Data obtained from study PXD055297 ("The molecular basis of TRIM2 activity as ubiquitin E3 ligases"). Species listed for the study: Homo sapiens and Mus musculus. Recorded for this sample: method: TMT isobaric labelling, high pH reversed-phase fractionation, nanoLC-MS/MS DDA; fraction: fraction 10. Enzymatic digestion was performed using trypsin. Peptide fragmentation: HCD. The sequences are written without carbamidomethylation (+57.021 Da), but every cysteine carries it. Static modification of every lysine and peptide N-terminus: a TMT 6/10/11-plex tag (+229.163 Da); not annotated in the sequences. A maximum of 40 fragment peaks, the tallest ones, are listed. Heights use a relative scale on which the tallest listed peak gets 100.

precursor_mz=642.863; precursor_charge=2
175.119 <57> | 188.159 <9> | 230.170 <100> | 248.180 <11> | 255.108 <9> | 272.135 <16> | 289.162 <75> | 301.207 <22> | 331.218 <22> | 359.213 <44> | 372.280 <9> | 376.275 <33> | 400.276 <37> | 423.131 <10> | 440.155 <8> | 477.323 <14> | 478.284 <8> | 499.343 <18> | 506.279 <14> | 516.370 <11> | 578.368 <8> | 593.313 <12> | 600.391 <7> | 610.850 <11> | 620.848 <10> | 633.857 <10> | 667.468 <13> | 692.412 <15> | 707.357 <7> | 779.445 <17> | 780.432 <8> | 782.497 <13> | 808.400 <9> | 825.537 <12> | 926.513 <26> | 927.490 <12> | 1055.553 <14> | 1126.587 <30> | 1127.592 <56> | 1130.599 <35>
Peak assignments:
376.28: y1
477.32: y2
578.37: y3
692.41: y5
779.45: y6
926.51: y7
359.21: b1
506.28: b2
593.31: b3
707.36: b5
808.40: b6
331.22: a1
478.28: a2
633.86: parent-H2O++
230.17: cleaved tag
Best match: EFSGGTTK
Chance of being right: 99%
Modifications: only the fixed ones
Molecular formula: C51[13C]8H95N11[15N]2O18
Matched intensity: 40%
Backbone bonds with an ion: 6 of 7
Protein match: Histone-lysine N-methyltransferase, H3 lysine-36 specific (Nsd1, O88491)
Protein positions: 1354-1361
Observed mass: 1283.711 Da
Order not fixed by the main ion series: none